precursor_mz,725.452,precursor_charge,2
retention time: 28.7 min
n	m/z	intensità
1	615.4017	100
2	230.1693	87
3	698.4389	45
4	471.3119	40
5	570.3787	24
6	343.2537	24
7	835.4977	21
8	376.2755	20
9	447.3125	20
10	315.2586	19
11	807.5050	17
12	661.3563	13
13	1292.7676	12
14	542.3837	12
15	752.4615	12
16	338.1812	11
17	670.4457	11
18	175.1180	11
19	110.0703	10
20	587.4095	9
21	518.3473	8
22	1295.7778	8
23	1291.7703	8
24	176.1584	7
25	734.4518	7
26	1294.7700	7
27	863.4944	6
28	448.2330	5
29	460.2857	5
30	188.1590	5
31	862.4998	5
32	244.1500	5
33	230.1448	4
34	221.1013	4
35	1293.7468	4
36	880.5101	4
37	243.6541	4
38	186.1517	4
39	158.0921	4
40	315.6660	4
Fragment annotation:
376.2755 → y1 +K(tmt)
447.3125 → y2 +A
518.3473 → y3 +A
615.4017 → y4 +P
752.4615 → y5 +H
343.2537 → b1 +(tmt)-I
471.3119 → b2 +Q
570.3787 → b3 +V
698.4389 → b4 +Q
835.4977 → b5 +H
863.4944 → y6-NH3
315.2586 → a1
542.3837 → a3
670.4457 → a4
807.5050 → a5
110.0703 → H immonium
230.1693 → whole tag
Assignment: (tmt)-IQVQHPAAK(tmt)
Est. probability: 99%
Chemical formula: C60[13C]8H114N16[15N]2O16
Share of listed intensity explained: 76%
Bond coverage: 8 of 8
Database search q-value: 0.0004
Neutral mass: 1448.889 Da
Stretches of unproven order: none

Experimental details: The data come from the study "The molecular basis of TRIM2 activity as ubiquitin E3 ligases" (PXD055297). Organisms in this study: Homo sapiens and Mus musculus. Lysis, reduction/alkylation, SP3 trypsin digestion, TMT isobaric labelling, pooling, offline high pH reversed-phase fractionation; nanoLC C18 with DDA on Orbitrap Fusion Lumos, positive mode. Sample details: method: TMT isobaric labelling, high pH reversed-phase fractionation, nanoLC-MS/MS DDA; fraction: fraction 3. The sample was digested using trypsin. The data were collected using HCD fragmentation.